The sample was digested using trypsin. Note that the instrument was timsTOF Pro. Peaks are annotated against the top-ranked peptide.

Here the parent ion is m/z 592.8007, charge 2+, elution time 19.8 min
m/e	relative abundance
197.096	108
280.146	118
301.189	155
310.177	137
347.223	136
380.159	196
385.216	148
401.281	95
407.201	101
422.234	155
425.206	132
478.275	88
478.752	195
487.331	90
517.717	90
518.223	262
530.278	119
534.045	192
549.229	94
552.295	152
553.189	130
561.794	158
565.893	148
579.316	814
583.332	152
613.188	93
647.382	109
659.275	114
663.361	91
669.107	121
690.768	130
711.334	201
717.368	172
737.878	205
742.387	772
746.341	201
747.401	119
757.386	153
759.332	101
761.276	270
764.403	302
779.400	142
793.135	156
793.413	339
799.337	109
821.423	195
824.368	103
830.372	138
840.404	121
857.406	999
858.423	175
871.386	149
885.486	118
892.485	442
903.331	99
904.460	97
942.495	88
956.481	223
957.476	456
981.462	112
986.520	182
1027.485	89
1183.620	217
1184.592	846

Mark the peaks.
y4	478.275
y5	579.316
y6	742.387
y7	857.406
y8	956.481
y8^2	478.752
y3-CH4SO	301.189
y7-CH4SO	793.413
y8-CH4SO	892.485
b3-H2O	310.177
b4-H2O	425.206
precursor	1184.592

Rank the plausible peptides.
EVVDYTLM(ox)AK
Reliability: almost certain